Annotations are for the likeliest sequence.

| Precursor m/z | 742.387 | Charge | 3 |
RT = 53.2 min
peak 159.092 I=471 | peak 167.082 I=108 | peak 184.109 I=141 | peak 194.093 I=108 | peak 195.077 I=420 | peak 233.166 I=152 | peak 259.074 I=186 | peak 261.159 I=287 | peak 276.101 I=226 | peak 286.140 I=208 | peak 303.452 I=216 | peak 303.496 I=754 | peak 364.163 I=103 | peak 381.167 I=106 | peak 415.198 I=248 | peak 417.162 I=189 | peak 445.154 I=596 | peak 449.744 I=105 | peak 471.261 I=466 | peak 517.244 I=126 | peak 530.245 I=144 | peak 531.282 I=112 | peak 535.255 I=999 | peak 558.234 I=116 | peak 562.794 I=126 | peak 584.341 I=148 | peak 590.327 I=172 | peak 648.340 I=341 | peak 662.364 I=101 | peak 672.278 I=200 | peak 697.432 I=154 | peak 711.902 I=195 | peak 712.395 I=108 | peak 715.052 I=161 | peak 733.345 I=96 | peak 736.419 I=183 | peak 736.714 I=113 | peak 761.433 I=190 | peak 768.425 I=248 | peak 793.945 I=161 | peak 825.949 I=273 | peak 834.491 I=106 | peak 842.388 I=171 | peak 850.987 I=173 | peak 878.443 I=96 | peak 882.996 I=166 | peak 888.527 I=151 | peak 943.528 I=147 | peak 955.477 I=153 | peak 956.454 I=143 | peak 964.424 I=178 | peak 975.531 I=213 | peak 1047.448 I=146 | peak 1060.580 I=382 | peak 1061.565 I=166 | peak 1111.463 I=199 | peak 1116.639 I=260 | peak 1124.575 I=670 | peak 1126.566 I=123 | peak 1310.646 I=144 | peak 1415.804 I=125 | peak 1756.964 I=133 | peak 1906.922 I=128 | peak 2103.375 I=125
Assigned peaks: y5 = 535.255 | y6 = 648.340 | y8²⁺ = 449.744 | y10 = 1124.575 | y10²⁺ = 562.794 | y15²⁺ = 825.949 | y17²⁺ = 975.531 | b2 = 276.101 | y5-CH4SO = 471.261 | y5-H2O = 517.244 | y6-CH4SO = 584.341 | y10-CH4SO = 1060.580 | y15-CH4SO²⁺ = 793.945 | y17-CH4SO²⁺ = 943.528 | b2-NH3 = 259.074 | b3-NH3 = 445.154 | b4-NH3 = 558.234 | b5-H2O = 672.278 | b7-H2O = 842.388 | b8-H2O = 955.477 | b8-NH3 = 956.454 | b11-NH3 = 1310.646 | precursor-NH3³⁺ = 736.714 | internal DLG = 286.140 | internal PEH = 364.163 | internal WLD = 415.198 | internal PEHIL = 590.327 | imm. W = 159.092
Peptide call: QM[Oxidation]WLDLGLKPEHILPGSM[Oxidation]K
ID confidence: very strong
Molecular formula: C100H161N25O28S2
Cleavages seen: 6 of 18
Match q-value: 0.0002
Precursor neutral mass: 2224.139 Da

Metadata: Taxon: Drosophila melanogaster. Sample conditions: material: cultured cells; medium: Schneider's Drosophila medium; time: 48 h. Enzyme used for proteolysis: trypsin. The instrument was Q Exactive HF, and the fragmentation method was HCD.